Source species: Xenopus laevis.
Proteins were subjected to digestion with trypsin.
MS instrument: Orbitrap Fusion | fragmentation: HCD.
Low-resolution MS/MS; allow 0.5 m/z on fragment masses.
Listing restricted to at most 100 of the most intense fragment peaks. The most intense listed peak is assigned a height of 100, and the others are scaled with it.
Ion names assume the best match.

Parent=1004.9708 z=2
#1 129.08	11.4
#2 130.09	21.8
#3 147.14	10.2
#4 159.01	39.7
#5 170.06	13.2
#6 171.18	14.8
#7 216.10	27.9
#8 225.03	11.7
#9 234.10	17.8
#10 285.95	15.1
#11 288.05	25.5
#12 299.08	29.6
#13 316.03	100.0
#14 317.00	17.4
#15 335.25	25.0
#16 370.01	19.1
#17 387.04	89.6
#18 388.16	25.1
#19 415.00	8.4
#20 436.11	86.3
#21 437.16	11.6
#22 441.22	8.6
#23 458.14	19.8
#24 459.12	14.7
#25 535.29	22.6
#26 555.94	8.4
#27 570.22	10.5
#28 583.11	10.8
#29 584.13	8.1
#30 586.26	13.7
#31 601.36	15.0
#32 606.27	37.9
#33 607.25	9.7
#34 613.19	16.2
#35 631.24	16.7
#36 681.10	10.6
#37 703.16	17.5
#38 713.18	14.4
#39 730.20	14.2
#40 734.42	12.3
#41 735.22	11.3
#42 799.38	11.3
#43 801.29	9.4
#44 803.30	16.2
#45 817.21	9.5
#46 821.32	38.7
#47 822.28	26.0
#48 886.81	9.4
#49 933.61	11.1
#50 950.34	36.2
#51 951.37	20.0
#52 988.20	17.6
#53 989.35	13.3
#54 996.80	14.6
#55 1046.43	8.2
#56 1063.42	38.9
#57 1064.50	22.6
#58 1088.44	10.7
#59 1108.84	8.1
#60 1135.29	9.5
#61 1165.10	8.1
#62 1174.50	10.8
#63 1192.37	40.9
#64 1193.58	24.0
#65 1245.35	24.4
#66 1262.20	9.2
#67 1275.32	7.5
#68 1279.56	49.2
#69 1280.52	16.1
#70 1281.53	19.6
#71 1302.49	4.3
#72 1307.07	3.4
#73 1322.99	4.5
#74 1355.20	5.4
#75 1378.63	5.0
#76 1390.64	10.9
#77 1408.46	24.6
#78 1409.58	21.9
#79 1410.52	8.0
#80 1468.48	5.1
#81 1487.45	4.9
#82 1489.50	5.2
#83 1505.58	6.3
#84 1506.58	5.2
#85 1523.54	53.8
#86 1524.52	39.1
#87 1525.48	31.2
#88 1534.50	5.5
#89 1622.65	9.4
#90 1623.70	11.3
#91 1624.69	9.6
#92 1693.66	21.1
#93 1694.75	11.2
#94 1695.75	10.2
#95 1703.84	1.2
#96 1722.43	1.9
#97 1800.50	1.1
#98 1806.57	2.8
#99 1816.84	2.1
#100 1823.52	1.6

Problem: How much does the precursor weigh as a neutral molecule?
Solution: It is 2007.927 Da, since (m/z − 1.00728) × 2 gives that value.

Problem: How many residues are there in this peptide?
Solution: 18 residues.

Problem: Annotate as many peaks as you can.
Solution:
y1 +K	147.14
y2 +S	234.10
y4 +TT	436.11
y5 +V	535.29
y6 +A	606.27
y7 +Q	734.42
y8 +S	821.32
y9 +E	950.34
y10 +L	1063.42
y11 +E	1192.37
y12 +S	1279.56
y13 +E	1408.46
y14 +D	1523.54
y15 +V	1622.65
y16 +A	1693.66
b2 +WE	316.03
b3 +A	387.04
b6 +VDE	730.20
b7 +S	817.21
b11	1275.32
y1-H2O	129.08
y2-H2O	216.10
y8-H2O	803.30
y10-NH3	1046.43
y11-H2O	1174.50
y14-H2O	1505.58
b5-H2O	583.11
a2	288.05
a4	458.14
b3+i	388.16
y4+i	437.16
y6+i	607.25
y8+i	822.28
y9+i	951.37
y10+i	1064.50
y12+i	1280.52
y13+i	1409.58
y14+i	1524.52
y15+i	1623.70
y16+i	1694.75

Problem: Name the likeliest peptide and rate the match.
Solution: WEAVDESELESQAVTTSK, very high

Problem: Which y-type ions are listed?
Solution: y1, y2, y4, y5, y6, y7, y8, y9, y10, y11, y12, y13, y14, y15 and y16.

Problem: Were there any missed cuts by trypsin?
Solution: None were missed.

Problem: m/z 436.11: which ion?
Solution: Assignment for m/z 436.11: y4, i.e. the last 4 residues (TTSK), charge 1+.